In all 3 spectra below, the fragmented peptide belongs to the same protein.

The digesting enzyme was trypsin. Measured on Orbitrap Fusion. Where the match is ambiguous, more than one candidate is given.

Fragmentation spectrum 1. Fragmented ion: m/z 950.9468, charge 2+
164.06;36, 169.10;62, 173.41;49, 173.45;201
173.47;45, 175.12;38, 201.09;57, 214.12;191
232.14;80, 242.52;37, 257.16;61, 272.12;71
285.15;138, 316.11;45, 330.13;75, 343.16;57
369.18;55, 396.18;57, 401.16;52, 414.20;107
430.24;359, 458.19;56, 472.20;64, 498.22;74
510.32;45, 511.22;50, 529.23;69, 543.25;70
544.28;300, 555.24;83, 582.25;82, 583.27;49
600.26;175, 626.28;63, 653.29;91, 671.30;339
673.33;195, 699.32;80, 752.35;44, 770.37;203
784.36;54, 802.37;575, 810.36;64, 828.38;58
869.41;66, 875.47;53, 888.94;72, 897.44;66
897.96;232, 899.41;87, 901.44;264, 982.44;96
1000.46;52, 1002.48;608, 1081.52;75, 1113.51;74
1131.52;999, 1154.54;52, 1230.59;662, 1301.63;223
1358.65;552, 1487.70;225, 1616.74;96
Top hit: AAAAEEGAVETVEENPTGR, probability 99%
Marked peaks:
  175.12 y1 +R
  232.14 y2 +G
  430.24 y4 +PT
  544.28 y5 +N
  673.33 y6 +E
  802.37 y7 +E
  901.44 y8 +V
  1002.48 y9 +T
  1131.52 y10 +E
  1230.59 y11 +V
  1301.63 y12 +A
  1358.65 y13 +G
  1487.70 y14 +E
  1616.74 y15 +E
  214.12 b3 +AAA
  285.15 b4 +A
  414.20 b5 +E
  543.25 b6 +E
  600.26 b7 +G
  671.30 b8 +A
  770.37 b9 +V
  899.41 b10 +E
  1000.46 b11 +T
  784.36 y7-H2O
  1113.51 y10-H2O
  396.18 b5-H2O
  582.25 b7-H2O
  653.29 b8-H2O
  982.44 b11-H2O
  1081.52 b12-H2O
  257.16 a4
  201.09 internal-AE
  272.12 internal-AAE
  316.11 internal-EEG
  330.13 internal-AEE
  343.16 internal-AAAE
  401.16 internal-AAEE
  472.20 internal-VEEN

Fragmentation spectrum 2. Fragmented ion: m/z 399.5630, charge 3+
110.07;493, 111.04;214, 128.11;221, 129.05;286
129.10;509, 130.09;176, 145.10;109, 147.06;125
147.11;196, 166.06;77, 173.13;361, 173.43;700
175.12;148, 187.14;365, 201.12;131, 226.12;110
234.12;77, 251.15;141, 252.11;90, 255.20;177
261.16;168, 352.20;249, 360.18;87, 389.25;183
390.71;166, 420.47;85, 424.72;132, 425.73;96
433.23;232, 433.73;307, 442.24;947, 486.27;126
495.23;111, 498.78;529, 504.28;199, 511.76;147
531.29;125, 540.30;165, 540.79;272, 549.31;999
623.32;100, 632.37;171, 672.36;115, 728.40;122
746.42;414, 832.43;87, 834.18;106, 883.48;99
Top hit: VTIHNKDKNK, probability 99%
Marked peaks:
  147.11 y1 +K
  261.16 y2 +N
  389.25 y3 +K
  504.28 y4 +D
  632.37 y5 +K
  746.42 y6 +N
  883.48 y7 +H
  442.24 y7++
  498.78 y8++ +I
  549.31 y9++ +T
  201.12 b2 +VT
  129.10 y1-H2O
  130.09 y1-NH3
  486.27 y4-H2O
  728.40 y6-H2O
  433.23 y7-H2O++
  433.73 y7-NH3++
  540.30 y9-H2O++
  540.79 y9-NH3++
  173.13 a2
  251.15 internal-IH
  252.11 internal-HN
  352.20 internal-TIH
  495.23 internal-HNKD
  110.07 Imm-H

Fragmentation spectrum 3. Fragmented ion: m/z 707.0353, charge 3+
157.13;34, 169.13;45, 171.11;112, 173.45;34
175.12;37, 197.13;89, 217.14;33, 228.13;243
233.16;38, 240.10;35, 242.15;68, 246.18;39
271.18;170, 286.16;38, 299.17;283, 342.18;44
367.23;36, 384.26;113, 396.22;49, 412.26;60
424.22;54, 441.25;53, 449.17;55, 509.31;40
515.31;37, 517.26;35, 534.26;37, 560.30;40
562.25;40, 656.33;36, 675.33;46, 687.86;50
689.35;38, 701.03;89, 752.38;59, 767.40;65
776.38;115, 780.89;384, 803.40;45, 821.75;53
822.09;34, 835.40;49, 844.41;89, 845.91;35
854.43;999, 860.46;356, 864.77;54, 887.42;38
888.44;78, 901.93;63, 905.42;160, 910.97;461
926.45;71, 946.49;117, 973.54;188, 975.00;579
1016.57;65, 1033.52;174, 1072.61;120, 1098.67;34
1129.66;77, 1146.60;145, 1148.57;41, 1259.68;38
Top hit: GLGAIFGEDIIKESENEAVK, probability 99%
Marked peaks:
  246.18 y2 +VK
  560.30 y5 +NEA
  689.35 y6 +E
  776.38 y7 +S
  905.42 y8 +E
  1033.52 y9 +K
  517.26 y9++
  1146.60 y10 +I
  1259.68 y11 +I
  687.86 y12++ +D
  752.38 y13++ +E
  780.89 y14++ +G
  854.43 y15++ +F
  910.97 y16++ +I
  946.49 y17++ +A
  975.00 y18++ +G
  171.11 b2 +GL
  228.13 b3 +G
  299.17 b4 +A
  412.26 b5 +I
  845.91 y15-NH3++
  271.18 a4
  384.26 a5
  701.03 precursor-H2O+++
  242.15 internal-LGA
  449.17 internal-FGED

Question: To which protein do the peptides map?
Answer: ParB-like protein (CLOSTASPAR_00112, C0CT17, [Clostridium] asparagiforme).

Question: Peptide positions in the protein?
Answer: GLGAIFGEDIIKESENEAVK (9-28), AAAAEEGAVETVEENPTGR (36-54), VTIHNKDKNK (282-291).

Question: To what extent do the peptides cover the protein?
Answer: Covered: 49 of 315 residues = 16%.